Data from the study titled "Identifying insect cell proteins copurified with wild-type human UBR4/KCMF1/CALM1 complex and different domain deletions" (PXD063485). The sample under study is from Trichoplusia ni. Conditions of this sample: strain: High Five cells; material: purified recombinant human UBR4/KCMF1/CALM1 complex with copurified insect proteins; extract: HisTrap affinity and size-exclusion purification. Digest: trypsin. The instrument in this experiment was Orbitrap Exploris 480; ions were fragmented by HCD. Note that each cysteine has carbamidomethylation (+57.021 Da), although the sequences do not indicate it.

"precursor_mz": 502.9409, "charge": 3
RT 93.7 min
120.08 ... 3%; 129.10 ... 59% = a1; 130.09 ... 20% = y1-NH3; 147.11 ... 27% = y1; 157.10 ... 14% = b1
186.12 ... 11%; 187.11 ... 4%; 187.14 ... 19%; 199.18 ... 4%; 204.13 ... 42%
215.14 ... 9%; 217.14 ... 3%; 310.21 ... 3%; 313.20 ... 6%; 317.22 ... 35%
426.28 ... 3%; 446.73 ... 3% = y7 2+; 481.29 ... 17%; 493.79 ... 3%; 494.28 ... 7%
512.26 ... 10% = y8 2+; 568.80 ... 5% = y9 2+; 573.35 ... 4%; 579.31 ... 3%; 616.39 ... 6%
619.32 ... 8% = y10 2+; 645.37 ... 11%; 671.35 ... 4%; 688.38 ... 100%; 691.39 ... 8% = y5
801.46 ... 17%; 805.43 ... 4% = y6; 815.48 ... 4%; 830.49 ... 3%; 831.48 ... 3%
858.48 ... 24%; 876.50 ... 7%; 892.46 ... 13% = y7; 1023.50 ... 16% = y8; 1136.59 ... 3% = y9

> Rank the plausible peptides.
[Carbamyl]-IITIMSNPRQYK
Reliability: 0.90